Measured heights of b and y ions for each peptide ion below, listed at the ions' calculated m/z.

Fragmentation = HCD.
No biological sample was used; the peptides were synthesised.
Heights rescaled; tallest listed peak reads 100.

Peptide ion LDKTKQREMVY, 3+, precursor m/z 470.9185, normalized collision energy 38
182.081   100 "y1"
229.118   12 "b2"
281.150   9 "y2"
357.213   4 "b3"
435.761   7 "b7^2"
458.261   8 "b4"
500.283   24 "b8^2"
565.803   21 "b9^2"
591.819   7 "y9^2"
615.337   8 "b10^2"
649.332   6 "y10^2"
697.334   6 "y5"
714.414   1 "b6"
825.392   11 "y6"
870.516   1 "b7"
953.487   12 "y7"
999.558   3 "b8"
1054.535   17 "y8"
1130.599   4 "b9"

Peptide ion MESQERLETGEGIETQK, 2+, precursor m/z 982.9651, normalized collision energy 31
147.113   13 "y1"
275.171   26 "y2"
376.219   83 "y3"
505.262   53 "y4"
674.296   30 "b12^2"
675.367   46 "y6"
680.857   9 "y12^2"
795.359   13 "b14^2"
809.408   11 "y14^2"
852.924   100 "y15^2"
861.431   19 "y8"
874.409   27 "b7"
909.912   8 "b16^2"
917.445   9 "y16^2"
962.479   40 "y9"
1003.451   70 "b8"
1091.521   10 "y10"
1104.499   31 "b9"
1161.521   11 "b10"
1290.563   59 "b11"
1347.584   40 "b12"
1460.669   58 "b13"
1589.711   68 "b14"
1690.759   13 "b15"
1818.817   11 "b16"

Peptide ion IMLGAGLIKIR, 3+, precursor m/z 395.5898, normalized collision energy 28
175.119   7 "y1"
245.132   21 "b2"
265.195   2 "y4^2"
288.203   5 "y2"
321.737   3 "y5^2"
350.247   16 "y6^2"
385.766   21 "y7^2"
414.277   70 "y8^2"
416.298   20 "y3"
470.819   100 "y9^2"
529.382   30 "y4"
536.339   32 "y10^2"
543.296   1 "b6"
642.466   8 "y5"
699.488   28 "y6"
770.525   12 "y7"
827.546   54 "y8"
940.630   5 "y9"

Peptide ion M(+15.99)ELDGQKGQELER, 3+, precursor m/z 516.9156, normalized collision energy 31
175.119   27 "y1"
277.085   28 "b2"
304.162   8 "y2"
390.169   17 "b3"
417.246   16 "y3"
430.235   21 "y7^2"
494.265   5 "y8^2"
522.775   57 "y9^2"
546.288   21 "y4"
580.289   100 "y10^2"
636.831   81 "y11^2"
674.347   16 "y5"
701.352   26 "y12^2"
731.368   74 "y6"
859.463   16 "y7"
1044.543   2 "y9"

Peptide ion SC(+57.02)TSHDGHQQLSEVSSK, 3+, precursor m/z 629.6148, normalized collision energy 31
147.113   23 "y1"
161.092   3 "y3^2"
234.145   20 "y2"
248.070   50 "b2"
321.177   29 "y3"
349.118   7 "b3"
420.245   14 "y4"
441.662   11 "b8^2"
503.264   6 "y9^2"
505.691   33 "b9^2"
549.288   5 "y5"
569.720   46 "b10^2"
571.794   5 "y10^2"
600.304   21 "y11^2"
626.262   19 "b11^2"
636.320   40 "y6"
657.818   19 "y12^2"
669.778   5 "b12^2"
688.236   11 "b6"
726.347   33 "y13^2"
734.299   26 "b13^2"
745.257   5 "b7"
749.404   34 "y7"
769.863   53 "y14^2"
783.834   9 "b14^2"
820.387   100 "y15^2"
827.350   6 "b15^2"
877.463   21 "y8"
882.316   23 "b8"
900.402   4 "y16^2"
1005.521   9 "y9"
1010.374   6 "b9"
1314.628   4 "y12"

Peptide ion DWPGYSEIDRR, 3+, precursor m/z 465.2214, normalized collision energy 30
166.114   2 "y2^2"
175.119   9 "y1"
280.169   1 "y4^2"
302.114   8 "b2"
331.220   11 "y2"
388.206   2 "y6^2"
469.738   3 "y7^2"
498.249   19 "y8^2"
546.775   100 "y9^2"
559.331   1 "y4"

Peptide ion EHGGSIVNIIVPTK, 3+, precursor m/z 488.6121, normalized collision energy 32
147.113   10 "y1"
173.110   1 "y3^2"
222.644   1 "y4^2"
248.160   9 "y2"
267.109   11 "b2"
291.138   1 "b6^2"
324.130   2 "b3"
335.729   1 "y6^2"
340.672   2 "b7^2"
345.213   100 "y3"
381.152   3 "b4"
397.693   2 "b8^2"
442.284   1 "y8^2"
444.282   37 "y4"
468.184   14 "b5"
557.366   33 "y5"
581.268   47 "b6"
670.450   10 "y6"
680.336   16 "b7"
784.493   15 "y7"
794.379   21 "b8"
883.561   1 "y8"
907.463   3 "b9"
1020.547   1 "b10"

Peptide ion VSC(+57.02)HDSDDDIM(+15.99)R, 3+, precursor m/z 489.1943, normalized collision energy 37
175.119   89 "y1"
187.108   28 "b2"
218.123   8 "y3^2"
322.154   74 "y2"
435.238   85 "y3"
484.197   8 "b4"
550.265   57 "y4"
560.222   100 "y9^2"
599.224   34 "b5"
640.238   16 "y10^2"
665.292   41 "y5"
683.754   35 "y11^2"
780.319   20 "y6"
801.283   10 "b7"
867.351   58 "y7"
916.310   9 "b8"
982.378   77 "y8"
1031.337   12 "b9"
1119.437   19 "y9"

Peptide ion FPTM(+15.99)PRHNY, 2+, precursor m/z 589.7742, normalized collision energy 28
182.081   3 "y1"
245.128   5 "b2"
296.124   3 "y2"
346.176   2 "b3"
417.190   2 "y6^2"
433.183   1 "y3"
442.216   2 "b7^2"
467.714   6 "y7^2"
493.212   4 "b4"
499.237   8 "b8^2"
516.240   38 "y8^2"
589.284   31 "y4"
590.264   100 "b5"
686.337   18 "y5"
746.365   1 "b6"
833.372   5 "y6"
883.424   3 "b7"
934.420   15 "y7"
1031.473   3 "y8"

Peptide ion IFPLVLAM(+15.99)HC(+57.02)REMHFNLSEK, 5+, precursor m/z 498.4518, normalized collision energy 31
147.113   89 "y1"
261.160   66 "b2"
276.155   18 "y2"
358.213   18 "b3"
363.187   36 "y3"
437.725   6 "y7^2"
471.297   17 "b4"
476.271   18 "y4"
578.922   14 "y13^3"
590.314   23 "y5"
602.601   46 "y14^3"
640.296   100 "y15^3"
645.817   6 "y10^2"
673.318   85 "y16^3"
711.013   19 "y17^3"
725.832   8 "y11^2"
737.383   29 "y6"
738.365   13 "b18^3"
781.380   7 "b19^3"
794.361   28 "y12^2"
867.879   15 "y13^2"
874.442   7 "y7"
903.398   38 "y14^2"
959.940   28 "y15^2"